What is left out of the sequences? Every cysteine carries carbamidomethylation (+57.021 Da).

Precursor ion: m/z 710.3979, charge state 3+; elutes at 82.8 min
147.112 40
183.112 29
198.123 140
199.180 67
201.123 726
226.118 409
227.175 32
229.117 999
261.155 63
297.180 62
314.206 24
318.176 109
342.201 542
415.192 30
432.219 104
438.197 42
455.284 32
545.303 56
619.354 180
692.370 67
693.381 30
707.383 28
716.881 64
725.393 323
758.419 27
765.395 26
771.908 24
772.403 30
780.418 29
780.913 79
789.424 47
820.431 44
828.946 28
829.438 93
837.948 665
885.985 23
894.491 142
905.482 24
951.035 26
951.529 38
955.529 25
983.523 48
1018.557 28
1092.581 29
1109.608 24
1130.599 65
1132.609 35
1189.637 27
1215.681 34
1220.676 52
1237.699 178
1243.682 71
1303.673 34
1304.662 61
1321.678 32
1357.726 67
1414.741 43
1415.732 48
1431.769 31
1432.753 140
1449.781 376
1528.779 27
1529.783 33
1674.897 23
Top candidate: DLLLPQPDLRYLFLNGNK
Conf.: confident, 99%
PTMs: none
Formula: C99H157N25O27
Calculated mass: 2128.1681 Da
Precursor error: +1.8 ppm
Share of listed intensity explained: 87%
Bonds covered: 12 of 17
Source protein: Leucine-rich alpha-2-glycoprotein (LRG1, P02750)
Protein positions: 230-247
Taxon: Homo sapiens
Neutral mass: 2128.172 Da
Peak annotations:
147.112  y_1+
198.123  internal PQ-CO
199.180  internal LL-CO
201.123  a_2+
226.118  internal PQ
227.175  internal LL
229.117  b_2+
261.155  y_2+
314.206  a_3+
318.176  y_3+
342.201  b_3+
415.192  y_4-NH3+
432.219  y_4+
438.197  internal PQPD
455.284  b_4+
545.303  y_5+
619.354  y_10++
692.370  y_6+
707.383  internal PQPDLR
716.881  y_12-NH3++
725.393  y_12++
758.419  internal PDLRYL
780.418  y_13-H2O++
780.913  y_13-NH3++
789.424  y_13++
828.946  y_14-H2O++
829.438  y_14-NH3++
837.948  y_14++
885.985  y_15-NH3++
894.491  y_15++
951.035  y_16++
951.529  y_16++ 13C
983.523  b_17-NH3++
1220.676  y_10-NH3+
1237.699  y_10+
1431.769  y_12-H2O+
1432.753  y_12-NH3+
1449.781  y_12+
1674.897  y_14+

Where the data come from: The sample was obtained from Homo sapiens. Sample details: material: urine; method: MStern blot, Q Exactive, 75 min gradient, DDA. The protein sample was treated with trypsin for digestion. Spectra were acquired by HCD fragmentation.